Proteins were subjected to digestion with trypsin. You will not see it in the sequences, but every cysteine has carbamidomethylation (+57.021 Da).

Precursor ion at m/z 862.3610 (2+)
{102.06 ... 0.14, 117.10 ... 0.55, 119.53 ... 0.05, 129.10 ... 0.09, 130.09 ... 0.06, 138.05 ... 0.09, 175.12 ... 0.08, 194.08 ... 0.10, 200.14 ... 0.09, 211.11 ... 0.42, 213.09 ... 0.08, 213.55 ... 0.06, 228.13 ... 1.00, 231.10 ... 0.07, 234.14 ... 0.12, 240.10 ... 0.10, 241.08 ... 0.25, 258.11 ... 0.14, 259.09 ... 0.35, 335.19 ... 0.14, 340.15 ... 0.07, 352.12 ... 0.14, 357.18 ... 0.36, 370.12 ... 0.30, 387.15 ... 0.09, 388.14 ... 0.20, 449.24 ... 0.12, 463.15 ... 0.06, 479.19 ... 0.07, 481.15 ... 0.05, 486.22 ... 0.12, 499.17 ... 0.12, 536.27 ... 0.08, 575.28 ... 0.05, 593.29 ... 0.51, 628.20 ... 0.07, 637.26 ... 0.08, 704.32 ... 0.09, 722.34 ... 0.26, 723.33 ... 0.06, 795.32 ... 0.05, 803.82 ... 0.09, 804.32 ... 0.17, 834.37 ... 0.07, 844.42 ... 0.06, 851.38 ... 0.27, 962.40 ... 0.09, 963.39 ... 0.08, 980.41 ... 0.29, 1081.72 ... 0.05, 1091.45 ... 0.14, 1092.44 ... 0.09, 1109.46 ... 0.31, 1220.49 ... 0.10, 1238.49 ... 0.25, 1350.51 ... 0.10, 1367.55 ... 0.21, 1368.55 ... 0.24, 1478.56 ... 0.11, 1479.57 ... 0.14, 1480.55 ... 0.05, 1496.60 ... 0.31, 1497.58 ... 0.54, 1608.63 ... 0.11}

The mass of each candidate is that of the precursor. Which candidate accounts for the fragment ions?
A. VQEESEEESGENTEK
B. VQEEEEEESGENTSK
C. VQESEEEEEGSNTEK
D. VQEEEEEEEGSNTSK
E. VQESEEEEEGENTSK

(D)
b and y ions matched to peaks: 6 for A, 13 for B, 4 for C, 15 for D and 7 for E.

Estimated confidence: confident
Annotation:
| m/z | ion |
|---|---|
| 102.06 | immonium E |
| 129.10 | y1-H2O |
| 130.09 | y1-NH3 |
| 200.14 | a2 |
| 211.11 | b2-NH3 |
| 228.13 | b2 |
| 231.10 | int EE-CO |
| 234.14 | y2 |
| 240.10 | int QE-H2O |
| 241.08 | int EE-H2O |
| 258.11 | int QE |
| 259.09 | int EE |
| 335.19 | y3 |
| 340.15 | b3-NH3 |
| 357.18 | b3 |
| 370.12 | int EEE-H2O |
| 387.15 | int QEE |
| 388.14 | int EEE |
| 449.24 | y4 |
| 486.22 | b4 |
| 536.27 | y5 |
| 575.28 | y6-H2O |
| 593.29 | y6 |
| 704.32 | y7-H2O |
| 722.34 | y7 |
| 803.82 | y14-H2O++ |
| 804.32 | y14-NH3++ |
| 851.38 | y8 |
| 962.40 | y9-H2O |
| 963.39 | y9-NH3 |
| 980.41 | y9 |
| 1091.45 | y10-H2O |
| 1092.44 | y10-NH3 |
| 1109.46 | y10 |
| 1220.49 | y11-H2O |
| 1238.49 | y11 |
| 1350.51 | y12-NH3 |
| 1367.55 | y12 |
| 1368.55 | y12 M+1 |
| 1478.56 | y13-H2O |
| 1479.57 | y13-NH3 |
| 1496.60 | y13 |